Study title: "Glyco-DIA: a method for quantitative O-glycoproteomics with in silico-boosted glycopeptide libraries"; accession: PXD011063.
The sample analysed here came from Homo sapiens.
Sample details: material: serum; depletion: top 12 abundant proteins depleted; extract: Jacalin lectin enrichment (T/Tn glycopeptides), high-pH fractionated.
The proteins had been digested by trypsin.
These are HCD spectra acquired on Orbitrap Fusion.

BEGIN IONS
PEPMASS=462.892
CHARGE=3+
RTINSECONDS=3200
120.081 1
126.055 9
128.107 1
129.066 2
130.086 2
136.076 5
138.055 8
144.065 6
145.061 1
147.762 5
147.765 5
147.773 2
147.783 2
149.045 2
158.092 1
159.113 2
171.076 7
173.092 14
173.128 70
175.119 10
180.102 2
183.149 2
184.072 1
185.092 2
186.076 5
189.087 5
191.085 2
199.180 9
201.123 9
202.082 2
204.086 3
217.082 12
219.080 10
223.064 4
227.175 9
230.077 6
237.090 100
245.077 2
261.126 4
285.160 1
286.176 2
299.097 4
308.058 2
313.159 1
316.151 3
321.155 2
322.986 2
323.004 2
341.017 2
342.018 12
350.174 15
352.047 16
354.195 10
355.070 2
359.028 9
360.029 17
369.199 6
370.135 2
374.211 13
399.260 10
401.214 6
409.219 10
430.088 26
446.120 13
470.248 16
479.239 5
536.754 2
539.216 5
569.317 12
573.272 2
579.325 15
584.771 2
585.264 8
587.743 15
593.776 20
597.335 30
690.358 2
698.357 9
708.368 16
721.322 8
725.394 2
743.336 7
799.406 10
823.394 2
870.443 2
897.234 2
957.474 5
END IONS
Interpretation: SLNDSATEVTGHR [near certain]
Molecular formula: C55H91N19O23
Calculated monoisotopic mass: 1385.6535 Da
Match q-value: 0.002
Source protein: Basigin (BSG, P35613)
Organism: Homo sapiens
Precursor neutral mass: 1385.654 Da
Specificity: one end was not made by the enzyme
Stretches of unproven order: S1-L2, G11-H12
Peak labels: 158.092 [y1-NH3+]; 173.128 [a2+]; 175.119 [y1+]; 201.123 [b2+]; 285.160 [y5++]; 369.199 [y3+]; 470.248 [y4+]; 479.239 [y9++]; 536.754 [y10++]; 569.317 [y5+]; 584.771 [y11-H2O++]; 585.264 [y11-NH3++]; 593.776 [y11++]; 698.357 [y6+]; 799.406 [y7+]; 870.443 [y8+]; 957.474 [y9+]